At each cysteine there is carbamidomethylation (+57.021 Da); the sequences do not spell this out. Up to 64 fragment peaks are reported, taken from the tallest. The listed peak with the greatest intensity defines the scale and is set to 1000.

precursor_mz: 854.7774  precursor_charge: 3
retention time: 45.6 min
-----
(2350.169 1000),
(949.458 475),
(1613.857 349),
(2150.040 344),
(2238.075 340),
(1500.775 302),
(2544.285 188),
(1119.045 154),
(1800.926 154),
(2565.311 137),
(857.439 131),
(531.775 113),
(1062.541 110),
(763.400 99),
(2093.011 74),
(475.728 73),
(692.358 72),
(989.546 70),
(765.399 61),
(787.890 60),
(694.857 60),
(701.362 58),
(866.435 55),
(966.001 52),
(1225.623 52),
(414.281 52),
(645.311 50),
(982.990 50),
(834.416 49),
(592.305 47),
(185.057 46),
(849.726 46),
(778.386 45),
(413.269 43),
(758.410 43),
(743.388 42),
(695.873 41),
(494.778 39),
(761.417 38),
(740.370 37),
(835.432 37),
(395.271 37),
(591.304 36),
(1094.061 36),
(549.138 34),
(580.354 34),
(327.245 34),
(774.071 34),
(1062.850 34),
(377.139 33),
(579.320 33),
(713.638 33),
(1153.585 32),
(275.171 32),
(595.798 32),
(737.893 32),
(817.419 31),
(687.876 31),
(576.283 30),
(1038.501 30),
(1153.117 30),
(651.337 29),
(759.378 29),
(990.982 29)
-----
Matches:
* IVLSGQYARPTDAQIN[Deamidated]AATSQTQK, firm, 99%
Neutral mass: 2561.310 Da | Order not fixed by the main ion series: I1-V2, A8-R9, P10-D12, S20-Q21, Q23-K24
Peak assignments:
* 275.17 = y2
* 395.27 = b4-18
* 413.27 = b4
* 494.78 = b9^2+
* 531.78 = y10^2+
* 580.35 = b6-18
* 591.30 = y5
* 595.80 = y11^2+
* 651.34 = b12^2+
* 692.36 = y6
* 761.42 = b7
* 763.40 = y7
* 787.89 = y15^2+
* 817.42 = y8-17
* 834.42 = y8
* 857.44 = y16-17^2+
* 949.46 = y9
* 982.99 = y18^2+
* 1038.50 = y19-17^2+
* 1062.54 = y10
* 1094.06 = b21^2+
* 1119.05 = y21^2+
* 1500.78 = b14
* 1613.86 = b15
* 2093.01 = y19
* 2150.04 = y20
* 2350.17 = y22

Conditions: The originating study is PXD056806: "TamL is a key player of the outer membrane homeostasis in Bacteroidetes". The sample was taken from Flavobacterium johnsoniae. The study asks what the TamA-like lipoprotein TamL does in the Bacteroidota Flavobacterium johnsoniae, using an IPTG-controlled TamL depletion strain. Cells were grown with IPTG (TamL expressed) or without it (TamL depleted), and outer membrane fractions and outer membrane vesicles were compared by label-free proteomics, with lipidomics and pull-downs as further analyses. Conditions of this sample: medium: CYE medium. Enzyme used for proteolysis: trypsin. Instrument: timsTOF Pro.